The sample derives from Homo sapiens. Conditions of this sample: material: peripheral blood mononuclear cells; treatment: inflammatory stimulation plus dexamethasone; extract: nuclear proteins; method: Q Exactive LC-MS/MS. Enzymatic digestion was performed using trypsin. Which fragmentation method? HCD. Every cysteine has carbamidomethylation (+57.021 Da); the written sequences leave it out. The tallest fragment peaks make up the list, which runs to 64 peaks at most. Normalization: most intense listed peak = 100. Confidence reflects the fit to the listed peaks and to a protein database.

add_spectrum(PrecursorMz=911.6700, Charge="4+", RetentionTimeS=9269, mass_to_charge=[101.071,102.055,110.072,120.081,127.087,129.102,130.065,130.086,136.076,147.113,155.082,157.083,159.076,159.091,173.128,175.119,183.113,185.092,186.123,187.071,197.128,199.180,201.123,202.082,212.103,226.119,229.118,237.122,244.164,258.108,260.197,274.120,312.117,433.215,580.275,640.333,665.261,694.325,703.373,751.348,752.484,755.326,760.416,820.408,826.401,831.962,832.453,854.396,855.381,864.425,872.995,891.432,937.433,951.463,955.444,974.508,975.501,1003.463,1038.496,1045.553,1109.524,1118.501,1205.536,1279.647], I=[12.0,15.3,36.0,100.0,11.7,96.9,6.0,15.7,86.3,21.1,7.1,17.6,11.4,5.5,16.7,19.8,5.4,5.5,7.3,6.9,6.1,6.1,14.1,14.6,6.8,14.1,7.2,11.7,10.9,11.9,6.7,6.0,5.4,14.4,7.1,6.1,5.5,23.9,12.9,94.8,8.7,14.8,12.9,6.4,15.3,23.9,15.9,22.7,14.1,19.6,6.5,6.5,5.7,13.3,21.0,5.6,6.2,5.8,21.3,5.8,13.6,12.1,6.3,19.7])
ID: SRCFGFVTYSNVEEADAAMAASPHAVDGNTVELK
Confidence: 0.90
Modifications: only the fixed ones | Formula: C156H239N43O54S2 | Theoretical neutral mass: 3642.6719 Da | Mass error: -5.8 ppm | Intensity explained: 51% | Bond coverage: 13 of 33 | Species: Homo sapiens | Order not shown by the fragments: S1-F6, N11-D16, M19-S22, P23-H24, V26-D27, G28-E32
Labelled peaks:
  120.081 immonium F
  129.102 y1-H2O
  136.076 immonium Y
  110.072 immonium H
  854.396 b7
  147.113 y1
  955.444 b8
  1279.647 y12
  130.086 y1-NH3
  826.401 a7
  102.055 immonium E
  755.326 b6
  760.416 y7
  1118.501 b9
  258.108 int. ADA
  260.197 y2
  891.432 y18^2+
  820.408 y16^2+
  1205.536 b10
  640.333 y12^2+
  274.120 int. AAM
  1045.553 y10
  937.433 b8-H2O
  974.508 y9